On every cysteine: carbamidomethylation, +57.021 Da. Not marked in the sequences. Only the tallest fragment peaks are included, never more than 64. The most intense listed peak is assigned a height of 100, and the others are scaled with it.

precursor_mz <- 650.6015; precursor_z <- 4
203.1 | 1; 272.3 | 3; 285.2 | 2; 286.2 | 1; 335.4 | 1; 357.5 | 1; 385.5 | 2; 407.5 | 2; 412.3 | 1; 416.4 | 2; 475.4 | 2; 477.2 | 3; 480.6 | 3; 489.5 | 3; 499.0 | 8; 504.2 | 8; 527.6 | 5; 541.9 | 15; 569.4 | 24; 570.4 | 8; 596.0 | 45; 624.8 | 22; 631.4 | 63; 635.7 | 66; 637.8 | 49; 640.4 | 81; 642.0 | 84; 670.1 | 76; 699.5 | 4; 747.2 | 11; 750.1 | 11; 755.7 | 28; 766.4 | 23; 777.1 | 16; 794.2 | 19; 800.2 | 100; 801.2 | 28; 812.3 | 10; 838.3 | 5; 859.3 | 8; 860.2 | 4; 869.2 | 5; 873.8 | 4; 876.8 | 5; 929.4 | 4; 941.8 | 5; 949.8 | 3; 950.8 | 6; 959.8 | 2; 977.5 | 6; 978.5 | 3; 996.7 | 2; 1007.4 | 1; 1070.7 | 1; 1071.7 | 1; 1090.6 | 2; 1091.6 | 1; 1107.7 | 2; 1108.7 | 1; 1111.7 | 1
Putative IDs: {"TTTGNKVFGALK[Carbamyl]GAVDGGLSIPHSTK": 0.85}
Molecular formula: C113H187N33O37; Precursor error: +0.1 ppm; Measured neutral mass: 2598.377 Da; Order not shown by the fragments: G4-N5, K6-V7, F8-A10, G13-D16, G17-S20, P22-K26
Annotated peaks: b2 203.1, y5 2+ 285.2, b5 475.4, y10 2+ 499.0, y15 3+ 504.2, y16 3+ 541.9, y5 569.4, y5 isotope 570.4, b12 2+ 631.4, b20 3+ 640.4, y14 2+ 670.1, y22 3+ or y15-NH3 2+ 747.2, b23-H2O 3+ or b23-NH3 3+ 750.1, y15 2+ 755.7, y23 3+ 766.4, y24 3+ 800.2, y16 2+ 812.3, y19 2+ 949.8, b20 2+ 959.8, b10 977.5, b11 1090.6, b11 isotope 1091.6

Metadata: Organisms in this study: Homo sapiens and Mus musculus. Sample details: method: CID, ion trap MS/MS peak list (MaxQuant). Proteolysis: trypsin. Fragment m/z values are accurate only to about 0.5.